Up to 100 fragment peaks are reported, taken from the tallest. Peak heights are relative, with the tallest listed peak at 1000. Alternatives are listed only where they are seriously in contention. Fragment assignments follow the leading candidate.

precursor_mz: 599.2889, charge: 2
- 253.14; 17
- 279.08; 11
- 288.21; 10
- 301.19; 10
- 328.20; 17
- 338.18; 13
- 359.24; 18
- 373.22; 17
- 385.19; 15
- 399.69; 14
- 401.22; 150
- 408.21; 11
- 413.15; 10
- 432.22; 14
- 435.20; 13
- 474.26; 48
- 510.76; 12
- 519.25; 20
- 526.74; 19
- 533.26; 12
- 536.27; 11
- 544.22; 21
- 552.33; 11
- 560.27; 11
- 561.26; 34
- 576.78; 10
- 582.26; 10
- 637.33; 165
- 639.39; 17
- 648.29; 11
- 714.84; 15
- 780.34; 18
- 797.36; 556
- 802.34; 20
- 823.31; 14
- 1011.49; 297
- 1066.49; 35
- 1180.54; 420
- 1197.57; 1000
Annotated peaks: 359.24 is y3; 474.26 is y4; 637.33 is y5; 797.36 is y6; 1011.49 is y7; 401.22 is b2; 780.34 is y6-NH3; 544.22 is b3-NH3; 373.22 is a2; 1197.57 is p
Assignment: WK(+86.04)C(+57.02)YDALR
Probability correct: 90%
Modifications: hydroxyisobutyrylation on K2 and carbamidomethylation on C3; Molecular formula: C54H80N14O15S; Calculated mass: 1196.5648 Da; Precursor error: -1.3 ppm; Intensity explained: 73%; Backbone bonds with an ion: 5 of 7; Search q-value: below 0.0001; Source protein: 2-oxoisovalerate dehydrogenase subunit beta, mitochondrial (Bckdhb, Q6P3A8)

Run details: Source organism: Mus musculus. The sample: material: kidney. Protease used: trypsin. The spectra were recorded on timsTOF Pro. These are deconvoluted peaks, so an ion of higher charge, the precursor included, can appear at its 1+ m/z.